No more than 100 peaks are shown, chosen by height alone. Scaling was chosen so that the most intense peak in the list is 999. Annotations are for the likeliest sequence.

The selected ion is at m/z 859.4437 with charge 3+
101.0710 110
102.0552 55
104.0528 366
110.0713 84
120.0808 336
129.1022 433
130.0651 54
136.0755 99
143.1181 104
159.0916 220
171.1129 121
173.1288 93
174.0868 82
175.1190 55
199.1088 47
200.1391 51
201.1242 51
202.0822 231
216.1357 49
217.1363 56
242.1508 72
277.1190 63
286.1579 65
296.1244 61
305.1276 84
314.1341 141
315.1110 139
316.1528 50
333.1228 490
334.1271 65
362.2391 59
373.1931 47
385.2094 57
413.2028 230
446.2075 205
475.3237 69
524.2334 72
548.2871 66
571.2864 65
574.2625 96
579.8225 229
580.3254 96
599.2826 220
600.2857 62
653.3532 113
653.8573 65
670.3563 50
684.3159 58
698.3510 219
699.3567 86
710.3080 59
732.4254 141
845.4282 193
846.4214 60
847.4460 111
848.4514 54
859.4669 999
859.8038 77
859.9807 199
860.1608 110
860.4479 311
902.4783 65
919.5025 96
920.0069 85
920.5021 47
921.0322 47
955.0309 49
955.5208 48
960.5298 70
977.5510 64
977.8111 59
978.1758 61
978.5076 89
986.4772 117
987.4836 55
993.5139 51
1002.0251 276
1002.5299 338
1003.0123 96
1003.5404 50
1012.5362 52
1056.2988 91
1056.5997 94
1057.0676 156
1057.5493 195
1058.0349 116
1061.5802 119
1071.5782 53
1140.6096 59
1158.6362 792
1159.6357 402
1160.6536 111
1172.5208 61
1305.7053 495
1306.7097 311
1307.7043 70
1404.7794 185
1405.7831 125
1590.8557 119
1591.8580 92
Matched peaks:
mz,ion
101.0710,Q immonium
102.0552,E immonium
104.0528,M immonium
120.0808,F immonium
129.1022,y1-H2O
159.0916,W immonium
171.1129,int. PT-CO
173.1288,int. IS-CO
174.0868,a2
199.1088,int. PT
201.1242,int. IS
202.0822,b2
216.1357,int. SK
242.1508,int. LQ
296.1244,int. PSE-H2O
305.1276,a3
314.1341,int. PSE
315.1110,b3-H2O
316.1528,int. SEV
333.1228,b3
334.1271,b3 M+1
362.2391,y3
373.1931,int. MLQ
413.2028,int. PSEV
446.2075,b4
475.3237,y4
574.2625,b5
579.8225,y11^2
580.3254,y11^2 M+1
599.2826,int. PSEVW
600.2857,int. PSEVW M+1
653.3532,y12^2
653.8573,y12^2 M+1
698.3510,int. PSEVWV
699.3567,int. PSEVWV M+1
732.4254,y7
847.4460,y8
848.4514,y8 M+1
960.5298,y9
993.5139,y18-NH3^2
1002.0251,y18^2
1002.5299,y18^2 M+1
1057.5493,y19-NH3^2
1061.5802,y10
1158.6362,y11
1159.6357,y11 M+1
1305.7053,y12
1306.7097,y12 M+1
1307.7043,y12 M+2
1404.7794,y13
1405.7831,y13 M+1
1590.8557,y14
1591.8580,y14 M+1
Assignment: NSMLQPSEVWVFPTLDAADISKK 99%
Elemental formula: C116H182N28O36S
Precursor error: +3.9 ppm
Share of listed intensity explained: 65%
Species: Akkermansia muciniphila

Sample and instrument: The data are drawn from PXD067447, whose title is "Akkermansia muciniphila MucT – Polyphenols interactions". The sample analysed here came from Akkermansia muciniphila ATCC BAA-835. Sample conditions: strain: MucT (ATCC BAA-835); material: cells; medium: basal medium; treatment: vehicle control; time: 21 h. Digestion was done with trypsin. Instrument: Orbitrap Exploris 480, HCD.